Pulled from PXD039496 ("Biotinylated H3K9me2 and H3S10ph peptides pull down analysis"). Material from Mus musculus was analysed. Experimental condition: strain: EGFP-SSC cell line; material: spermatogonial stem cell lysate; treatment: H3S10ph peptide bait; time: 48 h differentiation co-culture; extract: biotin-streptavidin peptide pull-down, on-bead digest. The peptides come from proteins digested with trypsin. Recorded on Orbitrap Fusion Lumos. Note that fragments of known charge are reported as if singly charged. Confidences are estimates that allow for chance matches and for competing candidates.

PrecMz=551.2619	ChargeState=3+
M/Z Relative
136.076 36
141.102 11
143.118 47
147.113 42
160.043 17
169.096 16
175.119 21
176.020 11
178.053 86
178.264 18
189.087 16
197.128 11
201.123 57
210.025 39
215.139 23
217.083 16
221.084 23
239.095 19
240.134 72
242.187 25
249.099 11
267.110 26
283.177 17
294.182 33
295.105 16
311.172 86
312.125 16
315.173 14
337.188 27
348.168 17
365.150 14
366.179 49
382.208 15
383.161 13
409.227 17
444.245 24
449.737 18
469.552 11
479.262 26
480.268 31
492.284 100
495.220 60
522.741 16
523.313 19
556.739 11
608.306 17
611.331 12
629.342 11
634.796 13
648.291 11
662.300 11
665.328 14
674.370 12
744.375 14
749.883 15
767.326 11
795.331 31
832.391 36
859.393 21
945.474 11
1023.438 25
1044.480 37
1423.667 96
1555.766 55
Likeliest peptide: DLHELGQDDHPTFK
Confidence: almost certain
Runners-up: -
Elemental formula: C72H106N20O25
Matched intensity: 37%
Backbone bonds with an ion: 11 of 13
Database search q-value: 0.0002
Source protein: Reproductive homeobox 10 (Rhox10, Q4TU83)
Residues: 45-58
Taxon: Mus musculus
Measured neutral mass: 1650.764 Da
Residues the ladder does not order: D1-L2, P11-T12
Assigned peaks:
  492.284 y4
  1423.667 y12
  495.220 b4
  201.123 a2
  366.179 b3
  147.113 y1
  1044.480 y9
  294.182 y2
  1023.438 b9
  859.393 y7
  348.168 b3-H2O
  608.306 b5
  522.741 y9(2+)
  665.328 b6
  744.375 y6
  315.173 y5(2+)
  634.796 y11-H2O(2+)
  611.331 y5-H2O
  629.342 y5